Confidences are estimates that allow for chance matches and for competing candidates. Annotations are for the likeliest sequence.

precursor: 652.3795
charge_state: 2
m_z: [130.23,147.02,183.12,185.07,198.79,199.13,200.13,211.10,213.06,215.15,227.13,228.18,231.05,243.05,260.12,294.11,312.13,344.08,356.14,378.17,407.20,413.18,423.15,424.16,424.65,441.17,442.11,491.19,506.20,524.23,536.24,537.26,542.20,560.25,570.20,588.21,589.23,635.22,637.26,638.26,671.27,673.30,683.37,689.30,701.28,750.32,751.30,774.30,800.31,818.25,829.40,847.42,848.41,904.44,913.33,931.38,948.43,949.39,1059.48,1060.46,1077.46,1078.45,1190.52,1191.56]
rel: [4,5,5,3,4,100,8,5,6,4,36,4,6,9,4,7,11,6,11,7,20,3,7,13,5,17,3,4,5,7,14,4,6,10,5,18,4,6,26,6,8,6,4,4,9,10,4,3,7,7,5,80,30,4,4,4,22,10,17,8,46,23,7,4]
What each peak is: 147.02: y1, 199.13: a2, 227.13: b2, 243.05: y2-NH3, 260.12: y2, 356.14: b3, 407.20: y3, 424.16: y7 2+, 536.24: y4, 537.26: y4 13C, 637.26: y5, 638.26: y5 13C, 750.32: y6, 751.30: y6 13C, 829.40: y7-H2O, 847.42: y7, 848.41: y7 13C, 931.38: y8-NH3, 948.43: y8, 949.39: y8 13C, 1059.48: y9-H2O, 1077.46: y9, 1078.45: y9 13C, 1190.52: y10, 1191.56: y10 13C
Suggested sequence: IIETPLTEFLK - 0.99
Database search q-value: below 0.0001 | Protein: ornithine cyclodeaminase (Tery_4659, Q10VU6) | Residues: 247-257 | Species: Trichodesmium erythraeum | Measured neutral mass: 1302.744 Da | Residues the ladder does not order: none

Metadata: Taxon: Trichodesmium erythraeum IMS101. Sample conditions: strain: IMS101. Digest: trypsin. Instrument of acquisition: Orbitrap Fusion. Fragment masses are of low resolution, good to about 0.5 m/z.